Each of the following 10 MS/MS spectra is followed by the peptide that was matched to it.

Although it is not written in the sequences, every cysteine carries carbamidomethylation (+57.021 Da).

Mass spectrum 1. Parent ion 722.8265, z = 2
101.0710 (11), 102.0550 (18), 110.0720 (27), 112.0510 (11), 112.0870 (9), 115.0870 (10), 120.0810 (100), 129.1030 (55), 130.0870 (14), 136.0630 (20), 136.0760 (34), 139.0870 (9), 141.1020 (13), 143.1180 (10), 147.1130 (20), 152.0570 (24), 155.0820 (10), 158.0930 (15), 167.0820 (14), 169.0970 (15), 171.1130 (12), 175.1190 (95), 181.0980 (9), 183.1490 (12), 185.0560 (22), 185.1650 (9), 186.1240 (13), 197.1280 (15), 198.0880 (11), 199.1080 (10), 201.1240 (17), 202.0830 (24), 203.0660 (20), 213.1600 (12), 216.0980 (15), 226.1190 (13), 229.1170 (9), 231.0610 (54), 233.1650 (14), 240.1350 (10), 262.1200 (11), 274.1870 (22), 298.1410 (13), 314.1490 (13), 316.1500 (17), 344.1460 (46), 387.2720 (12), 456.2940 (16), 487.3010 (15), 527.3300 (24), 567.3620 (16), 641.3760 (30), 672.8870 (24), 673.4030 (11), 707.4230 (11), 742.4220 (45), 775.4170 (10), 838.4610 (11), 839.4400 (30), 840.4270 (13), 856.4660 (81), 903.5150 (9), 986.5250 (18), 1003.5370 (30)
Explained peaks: {"120.0810": "imm. F", "175.1190": "y1", "856.4660": "y8-H3PO4", "231.0610": "b2", "344.1460": "b3", "742.4220": "y7-H3PO4", "641.3760": "y6-H3PO4", "1003.5370": "y9-H3PO4", "527.3300": "y5-H3PO4", "274.1870": "y2", "203.0660": "a2", "201.1240": "int. DL-CO", "316.1500": "a3", "456.2940": "y4-H3PO4", "158.0930": "y1-NH3", "216.0980": "int. NT", "387.2720": "y3", "213.1600": "int. IV", "198.0880": "int. NT-H2O", "262.1200": "int. FN", "185.1650": "int. IV-CO", "112.0870": "imm. R-NH3", "229.1170": "int. DL"}
Possible identities:
- DDLFNTNAS[+79.9663]IVR [secure, 99%]

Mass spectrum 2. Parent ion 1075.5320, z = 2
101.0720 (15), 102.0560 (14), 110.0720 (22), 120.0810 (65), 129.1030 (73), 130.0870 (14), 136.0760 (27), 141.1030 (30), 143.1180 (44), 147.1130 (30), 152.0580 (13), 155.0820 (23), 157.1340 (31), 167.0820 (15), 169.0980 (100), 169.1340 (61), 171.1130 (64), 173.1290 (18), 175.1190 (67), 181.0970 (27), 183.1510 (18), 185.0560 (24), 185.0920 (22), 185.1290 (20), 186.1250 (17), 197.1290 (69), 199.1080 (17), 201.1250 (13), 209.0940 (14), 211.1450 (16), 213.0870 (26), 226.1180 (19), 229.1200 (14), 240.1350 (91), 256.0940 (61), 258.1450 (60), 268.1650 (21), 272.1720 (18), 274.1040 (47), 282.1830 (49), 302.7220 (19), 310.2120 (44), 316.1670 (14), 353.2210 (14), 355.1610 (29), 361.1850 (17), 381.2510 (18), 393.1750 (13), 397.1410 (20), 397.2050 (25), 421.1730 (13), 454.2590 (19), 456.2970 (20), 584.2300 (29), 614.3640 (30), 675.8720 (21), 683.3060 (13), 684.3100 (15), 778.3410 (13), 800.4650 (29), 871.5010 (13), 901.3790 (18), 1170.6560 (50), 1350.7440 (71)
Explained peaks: {"240.1350": "int. ASV-H2O", "1350.7440": "y14-H3PO4", "175.1190": "y1", "120.0810": "imm. F", "256.0940": "b3-H2O", "258.1450": "int. ASV", "1170.6560": "y12", "282.1830": "int. PAL", "274.1040": "b3", "614.3640": "y6", "800.4650": "y8", "185.0560": "b2-H2O", "675.8720": "y14-H3PO4²⁺", "456.2970": "y4", "316.1670": "int. AFP", "393.1750": "a4", "421.1730": "b4", "871.5010": "y9"}
Possible identities:
- DSAFPALPT[+79.9663]PTTASVASPLAR [probable, 90%]

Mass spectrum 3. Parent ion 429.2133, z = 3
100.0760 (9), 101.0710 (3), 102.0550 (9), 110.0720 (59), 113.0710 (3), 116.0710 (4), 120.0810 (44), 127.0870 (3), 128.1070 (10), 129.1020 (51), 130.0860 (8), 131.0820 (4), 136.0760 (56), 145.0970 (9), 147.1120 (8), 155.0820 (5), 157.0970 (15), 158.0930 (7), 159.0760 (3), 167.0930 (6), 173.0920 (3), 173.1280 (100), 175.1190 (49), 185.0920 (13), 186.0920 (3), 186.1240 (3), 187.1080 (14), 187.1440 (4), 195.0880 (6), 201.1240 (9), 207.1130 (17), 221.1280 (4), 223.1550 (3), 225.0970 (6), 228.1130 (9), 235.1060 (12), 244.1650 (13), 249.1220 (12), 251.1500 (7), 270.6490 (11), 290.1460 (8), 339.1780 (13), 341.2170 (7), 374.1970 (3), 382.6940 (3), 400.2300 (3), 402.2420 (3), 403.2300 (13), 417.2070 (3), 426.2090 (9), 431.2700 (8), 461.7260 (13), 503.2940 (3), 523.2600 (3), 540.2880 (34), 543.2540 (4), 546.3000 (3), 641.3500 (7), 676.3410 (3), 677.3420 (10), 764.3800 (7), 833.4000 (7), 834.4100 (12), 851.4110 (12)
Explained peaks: {"173.1280": "a2", "110.0720": "imm. H", "136.0760": "imm. Y", "175.1190": "y1", "540.2880": "y4", "207.1130": "int. YA-CO", "403.2300": "y3", "461.7260": "y8²⁺", "339.1780": "y5²⁺", "851.4110": "y7", "235.1060": "int. YA", "270.6490": "y4²⁺", "677.3420": "y5", "201.1240": "b2", "426.2090": "y7²⁺", "290.1460": "y2", "764.3800": "y6", "251.1500": "int. HI", "158.0930": "y1-NH3", "833.4000": "y7-H2O", "225.0970": "int. SH", "131.0820": "int. AS-CO", "543.2540": "y9²⁺", "159.0760": "int. AS", "223.1550": "int. HI-CO", "523.2600": "y4-NH3", "382.6940": "y6²⁺"}
Possible identities:
- SIYASSHHIDR [secure, 99%]

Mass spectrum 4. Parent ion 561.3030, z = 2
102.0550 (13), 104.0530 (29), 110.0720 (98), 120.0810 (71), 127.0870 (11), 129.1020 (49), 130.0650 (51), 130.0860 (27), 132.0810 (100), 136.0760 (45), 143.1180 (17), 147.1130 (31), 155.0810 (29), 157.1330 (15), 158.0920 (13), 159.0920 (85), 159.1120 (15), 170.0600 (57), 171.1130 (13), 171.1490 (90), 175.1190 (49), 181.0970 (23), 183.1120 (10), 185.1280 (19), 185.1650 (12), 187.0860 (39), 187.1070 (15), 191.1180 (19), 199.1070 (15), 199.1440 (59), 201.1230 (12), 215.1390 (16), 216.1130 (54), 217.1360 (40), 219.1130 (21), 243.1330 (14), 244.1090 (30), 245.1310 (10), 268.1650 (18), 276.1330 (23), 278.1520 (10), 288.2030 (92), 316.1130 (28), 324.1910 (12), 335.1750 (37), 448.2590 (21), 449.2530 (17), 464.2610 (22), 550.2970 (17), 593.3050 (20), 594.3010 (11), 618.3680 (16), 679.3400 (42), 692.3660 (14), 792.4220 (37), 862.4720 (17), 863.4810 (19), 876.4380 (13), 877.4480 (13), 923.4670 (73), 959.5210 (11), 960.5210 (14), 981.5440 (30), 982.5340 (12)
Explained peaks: {"288.2030": "y2", "171.1490": "a2", "923.4670": "y7", "120.0810": "imm. F", "199.1440": "b2", "175.1190": "y1", "679.3400": "y5", "792.4220": "y6", "104.0530": "imm. M", "550.2970": "y4", "158.0920": "y1-NH3", "102.0550": "imm. E"}
Possible identities:
- VVMIEFDLR [secure, 99%]

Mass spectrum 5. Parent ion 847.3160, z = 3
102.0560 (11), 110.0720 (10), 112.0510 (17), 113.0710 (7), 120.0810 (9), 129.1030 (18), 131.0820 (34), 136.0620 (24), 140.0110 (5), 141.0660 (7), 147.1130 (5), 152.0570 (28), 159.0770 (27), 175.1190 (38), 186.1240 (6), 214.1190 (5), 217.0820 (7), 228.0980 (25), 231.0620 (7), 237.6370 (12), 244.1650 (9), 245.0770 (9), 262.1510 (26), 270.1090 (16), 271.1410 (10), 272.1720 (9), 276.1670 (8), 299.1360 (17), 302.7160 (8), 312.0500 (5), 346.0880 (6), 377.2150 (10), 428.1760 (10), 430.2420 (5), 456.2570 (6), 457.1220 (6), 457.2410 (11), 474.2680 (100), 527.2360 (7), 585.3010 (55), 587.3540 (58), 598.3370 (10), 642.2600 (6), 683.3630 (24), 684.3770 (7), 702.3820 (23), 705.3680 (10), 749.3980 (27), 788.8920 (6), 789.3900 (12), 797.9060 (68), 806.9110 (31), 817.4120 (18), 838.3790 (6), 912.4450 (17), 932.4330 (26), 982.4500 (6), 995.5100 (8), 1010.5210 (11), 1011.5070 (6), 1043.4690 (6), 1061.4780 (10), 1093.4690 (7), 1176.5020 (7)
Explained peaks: {"474.2680": "y4", "587.3540": "y5", "175.1190": "y1", "131.0820": "a2", "159.0770": "b2", "932.4330": "y8", "228.0980": "b3-H3PO4", "702.3820": "y6", "817.4120": "y7", "299.1360": "b4-H3PO4", "237.6370": "y4²⁺", "102.0560": "imm. E", "457.2410": "y4-NH3", "428.1760": "b5-H3PO4", "1061.4780": "y9", "377.2150": "y3", "245.0770": "int. DE", "276.1670": "y2", "1176.5020": "y10", "231.0620": "int. DD", "217.0820": "int. DE-CO", "141.0660": "b2-H2O", "346.0880": "int. DDD", "1043.4690": "y9-H2O", "456.2570": "y4-H2O"}
Possible identities:
- SAS[+79.9663]AEVRDS[+79.9663]DADDEDDDLPTTR [probable, 95%]
- S[+79.9663]ASAEVRDS[+79.9663]DADDEDDDLPTTR [outside chance, 5%]
Too few site-determining ions to place the modification firmly.

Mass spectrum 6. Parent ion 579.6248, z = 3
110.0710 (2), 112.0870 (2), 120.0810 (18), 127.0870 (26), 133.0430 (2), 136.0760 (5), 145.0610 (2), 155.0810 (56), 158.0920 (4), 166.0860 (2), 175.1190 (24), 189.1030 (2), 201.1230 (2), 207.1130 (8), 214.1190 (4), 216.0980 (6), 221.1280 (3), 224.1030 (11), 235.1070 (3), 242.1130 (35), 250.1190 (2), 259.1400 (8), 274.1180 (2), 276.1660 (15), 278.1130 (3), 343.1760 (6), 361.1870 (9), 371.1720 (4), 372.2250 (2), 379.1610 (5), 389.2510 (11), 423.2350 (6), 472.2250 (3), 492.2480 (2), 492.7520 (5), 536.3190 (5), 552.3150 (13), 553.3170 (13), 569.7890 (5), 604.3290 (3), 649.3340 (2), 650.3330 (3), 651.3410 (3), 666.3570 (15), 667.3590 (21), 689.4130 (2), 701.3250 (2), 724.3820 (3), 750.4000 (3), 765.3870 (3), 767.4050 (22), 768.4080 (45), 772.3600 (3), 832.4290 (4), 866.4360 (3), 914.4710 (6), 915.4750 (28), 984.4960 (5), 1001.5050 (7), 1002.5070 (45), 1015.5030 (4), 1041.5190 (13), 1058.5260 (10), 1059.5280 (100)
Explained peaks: {"175.1190": "y1", "120.0810": "imm. F", "276.1660": "y2", "259.1400": "y2-NH3", "423.2350": "y3", "136.0760": "imm. Y", "536.3190": "y4", "158.0920": "y1-NH3", "772.3600": "b7", "651.3410": "y5", "765.3870": "y6", "866.4360": "y7", "110.0710": "imm. H", "701.3250": "b6", "112.0870": "imm. R-NH3"}
Possible identities:
- YEHSLAAVTNDIFTR [probable, 90%]

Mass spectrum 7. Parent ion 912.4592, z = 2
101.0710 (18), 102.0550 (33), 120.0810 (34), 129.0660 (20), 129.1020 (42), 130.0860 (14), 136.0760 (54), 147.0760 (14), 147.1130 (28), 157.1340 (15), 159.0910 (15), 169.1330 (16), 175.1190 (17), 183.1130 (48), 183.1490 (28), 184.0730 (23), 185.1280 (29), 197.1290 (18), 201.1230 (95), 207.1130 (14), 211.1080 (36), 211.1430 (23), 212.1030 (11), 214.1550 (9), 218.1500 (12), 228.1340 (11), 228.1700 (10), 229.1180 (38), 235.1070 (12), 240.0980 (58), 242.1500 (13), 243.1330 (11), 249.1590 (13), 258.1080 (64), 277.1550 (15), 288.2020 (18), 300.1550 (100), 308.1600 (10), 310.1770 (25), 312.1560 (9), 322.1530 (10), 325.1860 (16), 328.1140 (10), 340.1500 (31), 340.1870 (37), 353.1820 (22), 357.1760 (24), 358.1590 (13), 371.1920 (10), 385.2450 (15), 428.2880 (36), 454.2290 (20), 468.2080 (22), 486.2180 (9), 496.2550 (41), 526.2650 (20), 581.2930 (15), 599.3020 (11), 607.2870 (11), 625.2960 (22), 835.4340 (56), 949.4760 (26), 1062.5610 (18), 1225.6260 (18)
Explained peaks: {"201.1230": "a2", "835.4340": "y6", "136.0760": "imm. Y", "129.1020": "y1-H2O", "496.2550": "y3", "229.1180": "b2", "340.1870": "int. PLE", "211.1080": "b2-H2O", "102.0550": "a1", "340.1500": "b3-H2O", "147.1130": "y1", "949.4760": "y7", "310.1770": "y2", "357.1760": "int. VEQ", "353.1820": "int. EQL-H2O", "468.2080": "b4-H2O", "625.2960": "y4", "526.2650": "int. PLEW", "454.2290": "int. NPLE", "101.0710": "imm. Q", "1225.6260": "y9", "1062.5610": "y8", "325.1860": "int. LNP", "159.0910": "imm. W", "581.2930": "b5-H2O", "130.0860": "y1-NH3", "358.1590": "b3", "607.2870": "y4-H2O", "599.3020": "b5", "371.1920": "int. EQL", "486.2180": "b4"}
Possible identities:
- EVEQLYLNPLEWYK [secure, 99%]

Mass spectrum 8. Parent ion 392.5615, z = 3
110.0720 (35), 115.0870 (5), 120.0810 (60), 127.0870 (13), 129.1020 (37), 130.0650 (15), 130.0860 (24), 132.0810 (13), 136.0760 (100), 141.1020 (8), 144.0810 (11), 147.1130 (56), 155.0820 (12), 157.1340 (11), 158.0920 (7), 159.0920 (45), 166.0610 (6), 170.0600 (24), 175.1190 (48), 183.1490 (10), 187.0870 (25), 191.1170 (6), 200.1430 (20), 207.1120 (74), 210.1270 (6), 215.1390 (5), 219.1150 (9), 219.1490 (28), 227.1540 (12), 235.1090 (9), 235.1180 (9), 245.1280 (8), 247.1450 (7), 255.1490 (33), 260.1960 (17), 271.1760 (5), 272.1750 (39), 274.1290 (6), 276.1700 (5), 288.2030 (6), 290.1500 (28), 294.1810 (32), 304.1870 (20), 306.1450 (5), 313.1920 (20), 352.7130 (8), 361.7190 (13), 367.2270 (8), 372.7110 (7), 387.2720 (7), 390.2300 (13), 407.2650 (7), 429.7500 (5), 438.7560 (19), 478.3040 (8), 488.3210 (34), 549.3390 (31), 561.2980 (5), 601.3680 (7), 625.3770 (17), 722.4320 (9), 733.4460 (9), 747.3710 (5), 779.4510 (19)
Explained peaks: {"175.1190": "y1", "159.0920": "imm. W", "272.1750": "a2", "110.0720": "imm. H", "488.3210": "y4", "313.1920": "y5²⁺", "304.1870": "y5-H2O²⁺", "438.7560": "y8²⁺", "779.4510": "y7", "625.3770": "y5", "361.7190": "y6²⁺", "390.2300": "y7²⁺", "722.4320": "y6", "352.7130": "y6-H2O²⁺", "387.2720": "y3", "158.0920": "y1-NH3", "288.2030": "y2", "429.7500": "y8-H2O²⁺", "271.1760": "y2-NH3"}
Possible identities:
- WIPGPHTVLR [secure, 99%]

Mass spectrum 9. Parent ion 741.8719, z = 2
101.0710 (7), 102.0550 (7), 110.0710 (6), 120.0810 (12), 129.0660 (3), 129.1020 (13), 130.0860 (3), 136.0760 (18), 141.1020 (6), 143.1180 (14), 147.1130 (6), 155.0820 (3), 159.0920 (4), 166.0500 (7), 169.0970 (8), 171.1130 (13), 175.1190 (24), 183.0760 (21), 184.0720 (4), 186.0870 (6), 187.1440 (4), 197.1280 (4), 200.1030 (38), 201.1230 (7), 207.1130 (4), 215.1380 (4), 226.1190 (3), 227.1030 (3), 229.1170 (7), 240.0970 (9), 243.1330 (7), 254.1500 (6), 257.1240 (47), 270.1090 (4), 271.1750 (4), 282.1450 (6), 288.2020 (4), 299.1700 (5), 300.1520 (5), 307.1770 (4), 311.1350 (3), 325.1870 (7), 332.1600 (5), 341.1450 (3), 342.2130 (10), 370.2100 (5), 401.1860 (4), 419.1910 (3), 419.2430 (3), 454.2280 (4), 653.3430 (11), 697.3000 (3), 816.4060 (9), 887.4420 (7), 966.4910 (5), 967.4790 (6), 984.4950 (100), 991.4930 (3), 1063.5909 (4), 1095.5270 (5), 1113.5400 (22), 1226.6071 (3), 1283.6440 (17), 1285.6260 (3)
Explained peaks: {"984.4950": "y8", "257.1240": "b3", "200.1030": "b2", "175.1190": "y1", "1113.5400": "y9", "183.0760": "b2-NH3", "136.0760": "imm. Y", "1283.6440": "y11", "143.1180": "int. GL-CO", "171.1130": "int. GL", "120.0810": "imm. F", "653.3430": "y5", "342.2130": "a4", "816.4060": "y6", "240.0970": "b3-NH3", "169.0970": "int. PA", "243.1330": "int. LE", "887.4420": "y7", "102.0550": "imm. E", "101.0710": "imm. Q", "186.0870": "int. QG", "141.1020": "int. PA-CO", "299.1700": "int. QGL", "370.2100": "b4", "332.1600": "int. PAY", "1095.5270": "y9-H2O", "966.4910": "y8-H2O", "215.1380": "int. LE-CO", "271.1750": "y2-NH3", "288.2020": "y2", "419.2430": "y3", "697.3000": "int. PAYSFM", "227.1030": "int. EP", "419.1910": "int. PAYS"}
Possible identities:
- AQGLEPAYSFMIR [secure, 99%]

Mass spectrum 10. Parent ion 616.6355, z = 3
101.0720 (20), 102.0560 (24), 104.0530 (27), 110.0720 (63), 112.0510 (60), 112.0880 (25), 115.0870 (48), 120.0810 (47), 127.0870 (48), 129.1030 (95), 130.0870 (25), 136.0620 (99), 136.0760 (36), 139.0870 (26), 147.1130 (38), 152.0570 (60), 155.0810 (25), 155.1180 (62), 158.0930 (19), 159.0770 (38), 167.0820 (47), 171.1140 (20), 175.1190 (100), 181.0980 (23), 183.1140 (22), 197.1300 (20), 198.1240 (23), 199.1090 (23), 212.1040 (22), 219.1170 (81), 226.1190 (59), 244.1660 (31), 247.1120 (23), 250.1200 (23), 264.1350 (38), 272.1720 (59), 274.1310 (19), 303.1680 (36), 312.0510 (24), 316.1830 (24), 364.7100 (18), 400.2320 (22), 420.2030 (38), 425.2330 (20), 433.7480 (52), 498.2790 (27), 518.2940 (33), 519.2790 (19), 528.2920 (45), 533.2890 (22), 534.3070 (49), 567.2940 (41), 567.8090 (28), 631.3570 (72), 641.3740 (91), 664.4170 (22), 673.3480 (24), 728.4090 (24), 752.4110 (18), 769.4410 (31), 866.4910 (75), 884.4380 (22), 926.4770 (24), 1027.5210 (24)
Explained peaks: {"175.1190": "y1", "641.3740": "y5", "866.4910": "y7", "110.0720": "imm. H", "272.1720": "y2", "433.7480": "y7²⁺", "127.0870": "a2", "528.2920": "y4", "420.2030": "b4", "769.4410": "y6", "112.0880": "imm. R-NH3", "155.0810": "b2", "673.3480": "b7-H3PO4", "400.2320": "y3", "884.4380": "b9-H3PO4", "533.2890": "b5", "101.0720": "imm. Q", "425.2330": "y7-NH3²⁺", "158.0930": "y1-NH3", "274.1310": "b3-H2O", "752.4110": "y6-NH3"}
Possible identities:
- GPHQIAS[+79.9663]PNPQLQQPR [secure, 99%]

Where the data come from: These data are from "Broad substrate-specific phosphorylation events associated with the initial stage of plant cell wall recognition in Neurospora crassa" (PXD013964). The sample was prepared from Neurospora crassa. Cleavage enzyme: trypsin. Instrument = Q Exactive.